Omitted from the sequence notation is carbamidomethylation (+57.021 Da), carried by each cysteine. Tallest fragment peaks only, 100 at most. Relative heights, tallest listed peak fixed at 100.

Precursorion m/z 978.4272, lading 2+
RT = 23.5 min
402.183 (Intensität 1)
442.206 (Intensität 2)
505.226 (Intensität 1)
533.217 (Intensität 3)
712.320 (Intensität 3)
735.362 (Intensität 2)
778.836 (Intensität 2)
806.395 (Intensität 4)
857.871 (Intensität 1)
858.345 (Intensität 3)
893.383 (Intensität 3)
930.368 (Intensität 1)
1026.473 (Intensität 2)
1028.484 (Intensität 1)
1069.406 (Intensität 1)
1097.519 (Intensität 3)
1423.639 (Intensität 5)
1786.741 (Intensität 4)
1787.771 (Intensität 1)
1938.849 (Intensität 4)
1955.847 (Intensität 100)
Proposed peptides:
1. AVACMPNDAGYASSSIEGR: 90%
Modified residues: only the fixed ones
Calculated mass: 1954.8513 Da
Mass error: -5.9 ppm
Share of listed intensity explained: 88%
Bond coverage: 8 of 18
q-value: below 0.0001
Protein match: Mitotic checkpoint protein BUB3 (PDIGIT_LOCUS100, A0A9W4U2C9)
Residues: 198-216
Species: Periconia digitata
Order taken from the database: A1-V2, P6-D8, G10-Y11, S13-R19
Assigned peaks: 1955.85: prec, 1423.64: y14, 806.40: y8, 533.22: b5, 1097.52: y11, 893.38: y17 2+, 712.32: y14 2+, 1026.47: y10, 735.36: y7, 857.87: y16 2+, 505.23: y10-NH3 2+, 930.37: b9, 402.18: b4

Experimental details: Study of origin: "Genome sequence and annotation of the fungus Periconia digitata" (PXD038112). Sample origin: Periconia digitata. Sample details: strain: Y3 (CNCM I-4278); material: mycelium. Cleavage enzyme: trypsin. The experiment used timsTOF Pro as its mass spectrometer.